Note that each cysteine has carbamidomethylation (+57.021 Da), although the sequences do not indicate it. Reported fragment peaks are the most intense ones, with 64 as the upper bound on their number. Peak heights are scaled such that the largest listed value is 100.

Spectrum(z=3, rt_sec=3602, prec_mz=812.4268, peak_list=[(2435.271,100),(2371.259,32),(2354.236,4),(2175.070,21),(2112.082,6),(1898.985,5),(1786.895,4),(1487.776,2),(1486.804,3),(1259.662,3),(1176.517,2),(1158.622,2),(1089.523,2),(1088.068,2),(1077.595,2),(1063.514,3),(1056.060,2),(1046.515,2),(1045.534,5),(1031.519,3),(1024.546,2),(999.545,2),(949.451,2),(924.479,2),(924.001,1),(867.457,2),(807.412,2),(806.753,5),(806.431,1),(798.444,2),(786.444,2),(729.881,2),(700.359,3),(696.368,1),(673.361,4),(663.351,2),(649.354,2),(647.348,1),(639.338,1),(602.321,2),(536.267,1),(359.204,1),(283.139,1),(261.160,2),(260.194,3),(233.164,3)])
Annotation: 260.194 y2+ +LK | 536.267 y4+ +M(ox)E | 649.354 y5+ +I | 1063.514 y8+ +NHY | 639.338 y10++ +TI | 1031.519 y17++ | 2175.070 y18+ +I | 1088.068 y18++ | 261.160 b2+ +FL | 1045.534 b9+ | 1158.622 b10+ +I | 1259.662 b11+ +T | 1486.804 b13+ +IN | 1786.895 b15+ +HY | 1046.515 y8-NH3+ | 1487.776 y12-H2O+ | 1056.060 y18-CH4SO++ | 2112.082 b18-CH4SO+ | 233.164 a2+ | 806.431 precursor-H2O+++ | 806.753 precursor-NH3+++ | 2435.271 precursor+
Candidate: FLITDRPSDITINHYIM(ox)ELK
How sure: almost certain, 99%
Calculated monoisotopic mass: 2434.2566 Da | Bond coverage: 10 of 19 | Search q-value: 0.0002 | Stretches of unproven order: F1-L2, T4-D9, H14-Y15, M17-E18, L19-K20

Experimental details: Organism: Drosophila melanogaster. Sample conditions: strain: S2 cells; material: nuclear extract; extract: immunoprecipitation eluate. Protease: trypsin. Note that the instrument was Orbitrap Fusion Lumos.